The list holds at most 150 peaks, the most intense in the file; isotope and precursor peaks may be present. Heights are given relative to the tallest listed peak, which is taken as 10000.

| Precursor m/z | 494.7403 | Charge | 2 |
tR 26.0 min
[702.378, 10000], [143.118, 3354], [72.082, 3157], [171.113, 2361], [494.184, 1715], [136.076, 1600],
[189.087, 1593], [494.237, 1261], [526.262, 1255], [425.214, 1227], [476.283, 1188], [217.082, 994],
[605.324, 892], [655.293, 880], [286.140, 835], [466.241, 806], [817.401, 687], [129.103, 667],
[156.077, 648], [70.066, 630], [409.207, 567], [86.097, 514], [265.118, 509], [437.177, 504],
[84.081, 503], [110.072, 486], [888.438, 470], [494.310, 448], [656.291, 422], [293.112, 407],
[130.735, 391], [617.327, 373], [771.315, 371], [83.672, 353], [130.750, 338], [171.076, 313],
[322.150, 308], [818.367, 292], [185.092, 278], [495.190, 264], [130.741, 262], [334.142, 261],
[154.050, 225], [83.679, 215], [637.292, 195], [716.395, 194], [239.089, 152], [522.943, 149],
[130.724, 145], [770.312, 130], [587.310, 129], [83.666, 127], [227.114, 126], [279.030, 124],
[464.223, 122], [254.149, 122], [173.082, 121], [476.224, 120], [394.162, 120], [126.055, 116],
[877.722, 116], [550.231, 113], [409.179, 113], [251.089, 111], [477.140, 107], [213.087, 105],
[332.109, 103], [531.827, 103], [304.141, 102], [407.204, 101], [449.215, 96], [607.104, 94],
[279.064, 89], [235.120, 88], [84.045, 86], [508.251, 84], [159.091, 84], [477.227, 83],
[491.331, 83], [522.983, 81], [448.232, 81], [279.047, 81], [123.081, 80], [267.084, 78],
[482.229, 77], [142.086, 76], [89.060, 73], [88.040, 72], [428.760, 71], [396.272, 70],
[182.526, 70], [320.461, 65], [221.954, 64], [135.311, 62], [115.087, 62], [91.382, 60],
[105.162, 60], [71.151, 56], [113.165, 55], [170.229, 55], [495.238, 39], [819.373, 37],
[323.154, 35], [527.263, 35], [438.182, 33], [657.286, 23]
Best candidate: AVYETPTAH - 0.99
Formula: C44H65N11O15
Calculated mass: 987.4662 Da
Explained intensity: 31%
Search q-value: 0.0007
Protein match: Toll-interacting protein (TOLLIP, Q9H0E2)
Protein's organism: Homo sapiens
Neutral mass: 987.466 Da
Peak assignments:
70.066	P immonium
72.082	V immonium
84.045	E-H2O immonium
110.072	H immonium
136.076	Y immonium
143.118	a2
156.077	y1
171.113	b2
227.114	y2
394.162	internal YET
407.204	y4-H2O
425.214	y4
508.251	y5-H2O
526.262	y5
527.263	y5 isotope
637.292	y6-H2O
818.367	y7
819.373	y7 isotope
Probably mixed in: VADPETRTV (2+, m/z 494.26): b3 286.140, y4 476.283, y5 605.324, y6 702.378, y7 817.401, y8 888.438

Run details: Biological source: Homo sapiens. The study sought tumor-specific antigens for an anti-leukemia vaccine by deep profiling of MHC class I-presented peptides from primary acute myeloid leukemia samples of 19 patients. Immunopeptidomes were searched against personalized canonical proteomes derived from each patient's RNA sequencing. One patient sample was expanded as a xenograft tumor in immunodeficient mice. Conditions of this sample: material: leukemic blasts; clinical group: acute myeloid leukemia; extract: MHC class I peptides. No protease step here; the peptides were measured undigested. Measured on Q Exactive HF.